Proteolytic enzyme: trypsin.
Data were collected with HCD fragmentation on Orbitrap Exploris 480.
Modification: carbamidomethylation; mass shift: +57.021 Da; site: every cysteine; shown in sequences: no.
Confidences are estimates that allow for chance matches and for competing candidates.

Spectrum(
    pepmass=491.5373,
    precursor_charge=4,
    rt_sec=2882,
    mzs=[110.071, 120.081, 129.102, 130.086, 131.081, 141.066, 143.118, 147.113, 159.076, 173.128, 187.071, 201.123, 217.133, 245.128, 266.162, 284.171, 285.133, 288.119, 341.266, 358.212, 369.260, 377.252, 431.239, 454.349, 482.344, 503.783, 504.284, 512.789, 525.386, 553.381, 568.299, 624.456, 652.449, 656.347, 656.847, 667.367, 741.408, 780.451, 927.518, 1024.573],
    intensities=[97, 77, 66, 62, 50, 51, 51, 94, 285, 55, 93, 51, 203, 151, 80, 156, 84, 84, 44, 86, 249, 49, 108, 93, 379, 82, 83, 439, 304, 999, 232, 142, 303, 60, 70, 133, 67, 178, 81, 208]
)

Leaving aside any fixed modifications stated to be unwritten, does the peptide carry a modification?
No, none to report.

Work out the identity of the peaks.
147.113: y1+; 284.171: y2+; 431.239: y3+; 568.299: y4+; 667.367: y5+; 780.451: y6+; 927.518: y7+; 1024.573: y8+; 512.789: y8++; 656.347: y11++; 369.260: b3+; 482.344: b4+; 553.381: b5+; 652.449: b6+; 377.252: b7++; 129.102: y1-H2O+; 130.086: y1-NH3+; 266.162: y2-H2O+; 341.266: a3+; 454.349: a4+; 525.386: a5+; 624.456: a6+; 131.081: internal-TG-CO; 141.066: internal-TG-H2O; 159.076: internal-TG; 173.128: internal-VT-CO; 187.071: internal-GE; 201.123: internal-VT; 217.133: internal-PF-CO; 245.128: internal-PF; 285.133: internal-HF; 288.119: internal-TGE; 358.212: internal-PFL; 741.408: internal-PFLVHF; 110.071: Imm-H; 120.081: Imm-F; 656.847: y11++ isotope

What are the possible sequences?
1. RLVLAVTGEPFLVHFHK (confidence 99%)